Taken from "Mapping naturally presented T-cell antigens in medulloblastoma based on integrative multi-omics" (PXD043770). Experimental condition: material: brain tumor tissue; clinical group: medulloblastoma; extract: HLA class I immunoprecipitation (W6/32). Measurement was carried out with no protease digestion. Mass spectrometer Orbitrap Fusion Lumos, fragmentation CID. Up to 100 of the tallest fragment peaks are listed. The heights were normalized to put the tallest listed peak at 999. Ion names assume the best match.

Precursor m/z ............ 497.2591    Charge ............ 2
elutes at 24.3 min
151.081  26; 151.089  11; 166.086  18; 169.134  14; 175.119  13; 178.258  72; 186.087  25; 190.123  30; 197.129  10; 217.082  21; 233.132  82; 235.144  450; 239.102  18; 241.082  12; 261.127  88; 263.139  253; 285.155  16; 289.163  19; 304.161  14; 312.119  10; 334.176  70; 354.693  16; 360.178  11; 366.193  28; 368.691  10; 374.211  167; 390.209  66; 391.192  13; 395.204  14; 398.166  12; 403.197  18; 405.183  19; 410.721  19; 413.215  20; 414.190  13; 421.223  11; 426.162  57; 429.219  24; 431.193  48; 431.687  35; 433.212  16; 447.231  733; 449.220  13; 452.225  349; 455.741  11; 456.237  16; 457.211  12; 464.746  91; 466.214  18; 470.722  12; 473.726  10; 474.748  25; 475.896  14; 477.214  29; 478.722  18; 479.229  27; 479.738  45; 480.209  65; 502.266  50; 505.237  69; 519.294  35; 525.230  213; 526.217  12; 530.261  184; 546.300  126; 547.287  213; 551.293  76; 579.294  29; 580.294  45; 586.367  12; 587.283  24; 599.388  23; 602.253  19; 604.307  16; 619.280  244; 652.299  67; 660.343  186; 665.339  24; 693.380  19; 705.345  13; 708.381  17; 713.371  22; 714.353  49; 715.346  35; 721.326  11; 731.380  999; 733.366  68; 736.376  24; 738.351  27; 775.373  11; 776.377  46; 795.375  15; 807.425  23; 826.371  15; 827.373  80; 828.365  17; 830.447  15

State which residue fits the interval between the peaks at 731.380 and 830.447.
Gap of 99.067 observed, consistent with residue mass 99.068 for valine (V).

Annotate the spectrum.
y7 = 731.38, y4 = 447.23, a2 = 235.14, b2 = 263.14, b5 = 547.29, y6 = 660.34, b5-NH3 = 530.26, y5 = 546.30, b3 = 334.18, y3 = 390.21, y7-NH3 = 714.35, b4-NH3 = 431.19, a5 = 519.29, y7++ = 366.19, int(AN) = 186.09, b6-NH3 = 587.28, y4-H2O = 429.22, y7-H2O = 713.37, y2 = 289.16, int(VAN) = 285.16, b6 = 604.31, y8 = 830.45, y1 = 175.12

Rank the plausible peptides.
1) YVANVGTNR, 99%
Probable co-eluting peptide: M[Oxidation]LINGGSER, 2+, precursor 496.75. Ions: b2 = 261.13, y2 = 304.16, b3 = 374.21, y3 = 391.19, y5 = 505.24, y6 = 619.28